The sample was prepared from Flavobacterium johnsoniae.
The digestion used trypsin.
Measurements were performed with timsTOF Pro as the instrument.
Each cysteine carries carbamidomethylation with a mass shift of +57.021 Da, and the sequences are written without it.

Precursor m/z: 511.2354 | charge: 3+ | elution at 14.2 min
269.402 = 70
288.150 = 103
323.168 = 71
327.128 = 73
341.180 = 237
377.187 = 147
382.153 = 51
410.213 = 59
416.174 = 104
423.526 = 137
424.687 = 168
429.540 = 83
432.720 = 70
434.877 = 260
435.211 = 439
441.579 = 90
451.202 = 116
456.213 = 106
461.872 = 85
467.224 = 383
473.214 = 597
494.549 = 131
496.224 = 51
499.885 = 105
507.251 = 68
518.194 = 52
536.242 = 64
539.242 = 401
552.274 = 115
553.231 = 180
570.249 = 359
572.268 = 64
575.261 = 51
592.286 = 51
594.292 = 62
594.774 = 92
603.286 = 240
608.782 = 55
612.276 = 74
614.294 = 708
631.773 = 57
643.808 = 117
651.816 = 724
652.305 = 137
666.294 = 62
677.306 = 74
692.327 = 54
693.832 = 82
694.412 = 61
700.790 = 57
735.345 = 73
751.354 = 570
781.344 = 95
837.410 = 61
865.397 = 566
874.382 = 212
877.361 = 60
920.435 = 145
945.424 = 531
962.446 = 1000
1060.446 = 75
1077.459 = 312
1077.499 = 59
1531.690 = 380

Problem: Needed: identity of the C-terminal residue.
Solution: The residue is arginine (R).

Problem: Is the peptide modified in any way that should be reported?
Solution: None.

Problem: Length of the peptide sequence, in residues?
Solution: The peptide is 12 residues long.

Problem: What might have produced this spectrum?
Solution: NDPKDPNHFYER (prob. 0.99)

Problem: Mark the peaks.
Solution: {"327.128": "b3", "341.180": "internal-DPK", "424.687": "y6-NH3(2+)", "434.877": "y10(3+)", "451.202": "b8-NH3(2+)", "467.224": "y3", "473.214": "y7-NH3(2+)", "539.242": "y8(2+)", "552.274": "internal-PKDPN", "553.231": "b5-NH3", "570.249": "b5", "594.292": "y9-H2O(2+)", "594.774": "y9-NH3(2+)", "603.286": "y9(2+)", "614.294": "y4", "651.816": "y10(2+)", "751.354": "y5", "781.344": "b7", "865.397": "y6", "945.424": "y7-NH3", "962.446": "y7", "1060.446": "y8-NH3", "1077.459": "y8", "1531.690": "precursor"}